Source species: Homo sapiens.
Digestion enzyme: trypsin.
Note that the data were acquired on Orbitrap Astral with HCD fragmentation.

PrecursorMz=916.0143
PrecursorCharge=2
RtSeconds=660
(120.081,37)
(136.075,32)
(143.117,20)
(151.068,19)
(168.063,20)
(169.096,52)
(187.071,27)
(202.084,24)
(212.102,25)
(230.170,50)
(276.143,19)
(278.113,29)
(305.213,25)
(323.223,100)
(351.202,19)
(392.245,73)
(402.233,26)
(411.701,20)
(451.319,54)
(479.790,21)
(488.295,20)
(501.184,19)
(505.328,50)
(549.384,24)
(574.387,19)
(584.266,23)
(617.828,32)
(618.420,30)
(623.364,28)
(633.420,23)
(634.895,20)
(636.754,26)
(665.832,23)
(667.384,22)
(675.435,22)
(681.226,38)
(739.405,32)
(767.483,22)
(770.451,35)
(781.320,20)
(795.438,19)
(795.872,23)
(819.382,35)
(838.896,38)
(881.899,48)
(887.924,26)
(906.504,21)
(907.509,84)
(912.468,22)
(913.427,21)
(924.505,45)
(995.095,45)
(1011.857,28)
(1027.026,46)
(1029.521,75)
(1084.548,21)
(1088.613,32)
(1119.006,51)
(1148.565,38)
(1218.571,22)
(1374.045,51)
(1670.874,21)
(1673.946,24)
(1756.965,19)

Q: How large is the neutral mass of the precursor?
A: 1830.014 Da, obtained as 2 × (m/z − 1.00728).

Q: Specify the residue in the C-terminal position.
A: Lysine [K].

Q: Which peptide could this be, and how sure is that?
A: {"(tmtpro)-SILGMTPGFGDK(tmtpro)": "99%"}

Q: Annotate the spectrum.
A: immonium F (120.081), whole tag (305.213), b1 (392.245), y1 (451.319), b2 (505.328), b3 (618.420), y3 (623.364), b4 (675.435), y6-H2O (906.504), b6 (907.509), y6 (924.505)

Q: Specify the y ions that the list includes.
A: y1, y3 and y6.